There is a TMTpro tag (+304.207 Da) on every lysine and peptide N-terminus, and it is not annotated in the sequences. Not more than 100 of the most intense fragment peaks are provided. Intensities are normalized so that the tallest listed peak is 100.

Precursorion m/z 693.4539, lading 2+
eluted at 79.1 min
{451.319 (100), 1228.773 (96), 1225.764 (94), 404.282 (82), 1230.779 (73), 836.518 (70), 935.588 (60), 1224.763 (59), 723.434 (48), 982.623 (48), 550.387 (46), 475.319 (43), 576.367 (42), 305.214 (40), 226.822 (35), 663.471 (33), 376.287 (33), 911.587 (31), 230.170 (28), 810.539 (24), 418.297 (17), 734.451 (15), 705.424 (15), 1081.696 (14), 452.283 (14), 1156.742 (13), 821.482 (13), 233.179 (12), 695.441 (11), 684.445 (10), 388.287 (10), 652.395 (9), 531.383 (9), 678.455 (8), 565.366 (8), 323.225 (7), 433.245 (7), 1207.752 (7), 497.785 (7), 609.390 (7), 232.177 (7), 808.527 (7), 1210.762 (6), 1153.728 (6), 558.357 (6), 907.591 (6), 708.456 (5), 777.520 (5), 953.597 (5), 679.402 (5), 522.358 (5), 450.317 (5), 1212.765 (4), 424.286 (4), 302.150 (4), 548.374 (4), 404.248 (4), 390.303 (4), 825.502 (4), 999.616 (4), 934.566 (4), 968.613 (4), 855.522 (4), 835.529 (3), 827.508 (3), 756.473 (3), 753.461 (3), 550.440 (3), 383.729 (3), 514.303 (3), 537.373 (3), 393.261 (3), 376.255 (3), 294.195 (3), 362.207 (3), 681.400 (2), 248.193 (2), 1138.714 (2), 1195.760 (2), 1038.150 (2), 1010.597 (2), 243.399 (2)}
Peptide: VATFLVK
Estimated confidence: 0.99
Other possibilities: none in contention
Elemental formula: C54[13C]14H114N10[15N]4O15 | Precursor error: -0.5 ppm | Bonds covered: 6 of 6 | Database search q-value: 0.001 | Protein: S1/P1 Nuclease (Bd0441, Q6MQM4) | Residues: 30-36 | Species: Bdellovibrio bacteriovorus | Neutral mass: 1384.893 Da
Matched peaks: 451.32: y1 | 550.39: y2 | 663.47: y3 | 810.54: y4 | 911.59: y5 | 982.62: y6 | 404.28: b1 | 475.32: b2 | 576.37: b3 | 723.43: b4 | 836.52: b5 | 935.59: b6 | 558.36: b3-H2O | 705.42: b4-H2O | 376.29: a1 | 548.37: a3 | 695.44: a4 | 808.53: a5 | 907.59: a6 | 684.45: prec-H2O 2+ | 362.21: internal TFL | 433.25: internal ATFL | 305.21: cleaved tag
Apparently also in the isolation window: LIFVGTK, charge 2, m/z 693.45; its peaks: 531.38: b2 | 609.39: y3 | 708.46: y4 | 777.52: b4 | 855.52: y5 | 968.61: y6

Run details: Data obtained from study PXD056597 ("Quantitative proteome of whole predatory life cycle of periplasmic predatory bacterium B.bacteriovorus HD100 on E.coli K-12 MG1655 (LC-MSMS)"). The sample was sourced from Bdellovibrio bacteriovorus HD100. Protease used: trypsin. Data acquired on Orbitrap Fusion Lumos.